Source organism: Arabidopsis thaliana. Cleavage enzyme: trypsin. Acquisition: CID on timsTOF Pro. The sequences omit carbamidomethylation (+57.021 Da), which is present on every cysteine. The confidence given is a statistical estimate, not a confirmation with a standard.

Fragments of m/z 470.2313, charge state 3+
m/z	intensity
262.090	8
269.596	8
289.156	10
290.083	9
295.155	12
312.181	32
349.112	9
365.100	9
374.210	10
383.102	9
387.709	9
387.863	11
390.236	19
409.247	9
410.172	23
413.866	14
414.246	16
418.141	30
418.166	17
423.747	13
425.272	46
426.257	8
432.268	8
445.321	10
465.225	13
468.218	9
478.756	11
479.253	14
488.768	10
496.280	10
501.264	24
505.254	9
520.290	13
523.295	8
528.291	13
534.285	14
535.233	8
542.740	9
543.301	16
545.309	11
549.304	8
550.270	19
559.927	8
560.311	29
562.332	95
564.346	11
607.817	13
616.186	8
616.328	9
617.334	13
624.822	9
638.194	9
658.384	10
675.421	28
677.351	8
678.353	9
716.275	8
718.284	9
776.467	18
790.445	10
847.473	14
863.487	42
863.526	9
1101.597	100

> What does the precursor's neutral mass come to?
1407.672 Da. Working: subtract the proton mass 1.00728 from the m/z, then multiply by 3.

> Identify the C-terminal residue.
R (arginine).

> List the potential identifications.
CEQQSTIHLHR (confidence 99%)

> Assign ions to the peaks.
312.181 -> y2, 425.272 -> y3, 562.332 -> y4, 675.421 -> y5, 776.467 -> y6, 863.487 -> y7, 496.280 -> y8 2+, 560.311 -> y9 2+, 624.822 -> y10 2+, 290.083 -> b2, 418.141 -> b3, 295.155 -> y2-NH3, 545.309 -> y4-NH3, 658.384 -> y5-NH3, 1101.597 -> y9-H2O, 616.328 -> y10-NH3 2+, 716.275 -> b6-H2O, 262.090 -> a2